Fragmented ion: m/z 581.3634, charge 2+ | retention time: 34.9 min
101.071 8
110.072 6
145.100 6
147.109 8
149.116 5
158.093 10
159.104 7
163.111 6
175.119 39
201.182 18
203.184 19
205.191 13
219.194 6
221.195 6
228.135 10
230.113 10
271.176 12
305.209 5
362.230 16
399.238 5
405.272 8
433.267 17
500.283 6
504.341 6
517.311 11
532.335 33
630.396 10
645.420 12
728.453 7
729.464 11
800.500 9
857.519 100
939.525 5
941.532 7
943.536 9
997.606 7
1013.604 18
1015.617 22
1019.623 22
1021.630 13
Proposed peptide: (itraq8)-GAVITQIR
ID confidence: 0.99
Could also be: none found
Molecular formula: C44[13C]7H92N15[15N]O14
Share of listed intensity explained: 60%
Cleavages seen: 5 of 7
Order not shown by the fragments: T5-I7
Ions assigned:
857.519  b6-NH3
175.119  y1
532.335  b3
433.267  b2
362.230  b1
645.420  b4
271.176  y2-NH3
729.464  y6
517.311  y4
158.093  y1-NH3
630.396  y5
230.113  internal TQ
800.500  y7
405.272  a2
101.071  imm Q
728.453  b5-H2O
500.283  y4-NH3
504.341  a3
399.238  y3-NH3

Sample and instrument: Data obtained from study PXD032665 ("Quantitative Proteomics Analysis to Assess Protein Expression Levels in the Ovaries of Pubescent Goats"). The sample was sourced from Capra hircus. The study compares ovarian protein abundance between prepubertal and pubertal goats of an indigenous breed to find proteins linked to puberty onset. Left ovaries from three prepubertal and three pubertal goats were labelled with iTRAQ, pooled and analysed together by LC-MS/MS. The sample: strain: Anhui white goat; material: ovary; itraq mix: prepubertal and pubertal ovaries. Proteins were cut into peptides with trypsin. What were the spectra measured on? Q Exactive HF.